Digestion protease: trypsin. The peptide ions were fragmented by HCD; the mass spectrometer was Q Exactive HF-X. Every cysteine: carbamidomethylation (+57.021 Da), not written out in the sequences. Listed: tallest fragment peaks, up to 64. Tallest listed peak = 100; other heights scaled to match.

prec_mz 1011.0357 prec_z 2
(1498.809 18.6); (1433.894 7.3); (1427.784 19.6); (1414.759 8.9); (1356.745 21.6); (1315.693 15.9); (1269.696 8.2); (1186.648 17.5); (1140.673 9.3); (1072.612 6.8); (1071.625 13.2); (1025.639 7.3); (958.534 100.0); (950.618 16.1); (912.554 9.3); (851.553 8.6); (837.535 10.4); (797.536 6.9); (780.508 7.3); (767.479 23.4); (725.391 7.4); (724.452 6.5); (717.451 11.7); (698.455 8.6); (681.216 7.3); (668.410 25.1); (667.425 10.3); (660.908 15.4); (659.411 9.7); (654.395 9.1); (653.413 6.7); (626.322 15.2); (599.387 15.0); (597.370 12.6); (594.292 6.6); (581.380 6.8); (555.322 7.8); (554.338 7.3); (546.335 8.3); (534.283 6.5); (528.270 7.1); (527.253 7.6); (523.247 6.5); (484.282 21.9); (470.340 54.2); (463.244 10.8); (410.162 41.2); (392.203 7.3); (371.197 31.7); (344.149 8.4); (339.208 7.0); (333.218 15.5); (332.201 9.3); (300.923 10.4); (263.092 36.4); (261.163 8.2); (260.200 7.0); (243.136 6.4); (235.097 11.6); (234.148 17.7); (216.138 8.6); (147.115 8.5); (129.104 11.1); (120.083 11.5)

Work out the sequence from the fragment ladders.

The precursor ion at m/z 1011.0357 carries charge 2+, so its neutral mass is 2020.057 Da.

y ions in order from the C-terminus, measured from water plus a proton (19.018):
y1 147.115: +128.097 = K
y2 260.200: +113.085 = L/I
y4 470.340: +210.140 = a gap consistent with L/I + P
y5 599.387: +129.047 = E
y6 698.455: +99.068 = V
y8 912.554: +214.099 = a gap consistent with D + V
y9 1025.639: +113.085 = L/I
y10 1140.673: +115.034 = D
y12 1356.745: +216.072 = a gap consistent with D + T, or E + S
y13 1427.784: +71.039 = A
y14 1498.809: +71.025 = A
From the last y ion up to MH+: 522.26 = a stretch of undetermined residues

b ladder as read from the N-terminus, with a proton (1.007) as the base:
b2 263.092: +262.085 = a gap consistent with D + F, or M + M
b3 410.162: +147.070 = F
b4 523.247: +113.085 = L/I
b5 594.292: +71.045 = A

Partial sequence: <262.085>FLAA<216.072>DL<214.099>VE<210.140>LK. Leu and Ile weigh the same, so both are written L.

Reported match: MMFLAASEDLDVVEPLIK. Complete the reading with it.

Gap 262.085 -> MM (262.081)
Gap 216.072 -> SE (216.075)
Gap 214.099 -> DV (214.095)
Gap 210.140 -> PL (210.137)
Total: 2020.026 Da calculated, 2020.057 Da from the precursor.

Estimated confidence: high, 99%
Identified fragments: [(120.083, "immonium F"), (129.104, "y1-H2O"), (147.115, "y1"), (235.097, "a2"), (260.200, "y2"), (263.092, "b2"), (332.201, "int FLA"), (344.149, "int DLD"), (392.203, "int MFL"), (410.162, "b3"), (463.244, "int MFLA"), (470.340, "y4"), (523.247, "b4"), (594.292, "b5"), (599.387, "y5"), (698.455, "y6"), (912.554, "y8"), (1025.639, "y9"), (1140.673, "y10"), (1356.745, "y12"), (1427.784, "y13"), (1498.809, "y14")]